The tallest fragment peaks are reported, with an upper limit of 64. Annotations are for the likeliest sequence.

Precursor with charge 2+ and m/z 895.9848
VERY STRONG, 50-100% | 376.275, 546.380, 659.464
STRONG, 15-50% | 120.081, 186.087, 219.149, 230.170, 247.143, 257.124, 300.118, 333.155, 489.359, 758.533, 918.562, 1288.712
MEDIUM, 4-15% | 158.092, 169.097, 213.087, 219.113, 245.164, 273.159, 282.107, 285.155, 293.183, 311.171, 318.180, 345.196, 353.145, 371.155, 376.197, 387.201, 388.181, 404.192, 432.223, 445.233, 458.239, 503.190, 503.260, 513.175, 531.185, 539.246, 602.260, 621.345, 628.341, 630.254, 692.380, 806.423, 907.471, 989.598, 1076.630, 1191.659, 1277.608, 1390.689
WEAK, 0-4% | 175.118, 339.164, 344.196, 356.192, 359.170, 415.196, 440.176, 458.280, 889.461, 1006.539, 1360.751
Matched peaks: 376.275 is y1, 489.359 is y2, 546.380 is y3, 659.464 is y4, 758.533 is y5, 918.562 is y6, 989.598 is y7, 1076.630 is y8, 1191.659 is y9, 1288.712 is y10, 247.143 is b2, 318.180 is b3, 432.223 is b4, 503.260 is b5, 415.196 is b4-NH3, 219.149 is a2, 158.092 is int AN-CO, 169.097 is int AP, 186.087 is int AN, 213.087 is int PD, 219.113 is int FA, 257.124 is int ANA, 282.107 is int PDS-H2O, 300.118 is int PDS, 333.155 is int FAN, 371.155 is int APDS, 404.192 is int FANA, 531.185 is int PDSAC[+57.0215], 630.254 is int PDSAC[+57.0215]V, 120.081 is Imm-F, 230.170 is intact tag
Sequence: VFANAPDSAC[+57.0215]VIGLK[+229.1629], almost certain
Precursor error: -2.7 ppm | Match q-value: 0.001 | Organism: Homo sapiens | Precursor neutral mass: 1789.955 Da

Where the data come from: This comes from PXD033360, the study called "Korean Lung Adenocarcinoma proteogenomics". Organism(s): Homo sapiens. Sample conditions: material: lung tissue; clinical group: never-smoker lung adenocarcinoma without EGFR or ALK alteration; extract: tryptic peptides, high-pH reversed-phase fraction, global proteome; fraction: 21. Protein cleavage by trypsin. Fragment spectra were generated by HCD and measured on Q Exactive.